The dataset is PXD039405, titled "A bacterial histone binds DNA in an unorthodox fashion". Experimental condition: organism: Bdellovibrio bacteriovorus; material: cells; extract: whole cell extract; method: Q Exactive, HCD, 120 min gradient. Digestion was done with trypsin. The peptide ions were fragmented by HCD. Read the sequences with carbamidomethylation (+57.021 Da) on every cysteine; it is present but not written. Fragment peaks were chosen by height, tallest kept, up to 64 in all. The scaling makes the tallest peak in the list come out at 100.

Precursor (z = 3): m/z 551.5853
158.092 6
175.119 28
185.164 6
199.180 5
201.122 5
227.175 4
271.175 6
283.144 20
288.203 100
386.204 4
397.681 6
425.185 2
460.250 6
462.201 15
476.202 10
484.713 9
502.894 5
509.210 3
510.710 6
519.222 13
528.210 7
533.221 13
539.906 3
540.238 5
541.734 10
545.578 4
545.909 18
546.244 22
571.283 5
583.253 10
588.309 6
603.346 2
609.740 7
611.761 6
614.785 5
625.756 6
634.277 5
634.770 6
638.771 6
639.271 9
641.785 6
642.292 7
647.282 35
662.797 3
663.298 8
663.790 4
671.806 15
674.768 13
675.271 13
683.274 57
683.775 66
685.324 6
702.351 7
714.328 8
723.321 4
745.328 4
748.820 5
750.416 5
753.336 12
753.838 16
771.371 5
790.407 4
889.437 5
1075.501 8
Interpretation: FYNLVFENQGDLR with a calcium ion in place of two protons (+37.947 Da); the site is not settled, 90%
Precursor neutral mass: 1651.734 Da
Explained peaks:
175.119  y1
288.203  y2
460.250  y4
588.309  y5
702.351  y6
614.785  y10(2+)
671.806  y11(2+)
753.336  y12(2+)
425.185  b3
158.092  y1-NH3
271.175  y2-NH3
386.204  y3-NH3
571.283  y5-NH3
685.324  y6-NH3
662.797  y11-H2O(2+)
663.298  y11-NH3(2+)
283.144  a2
545.578  parent-H2O(3+)
545.909  parent-NH3(3+)
546.244  parent-NH3(3+)+i
753.838  y12(2+)+i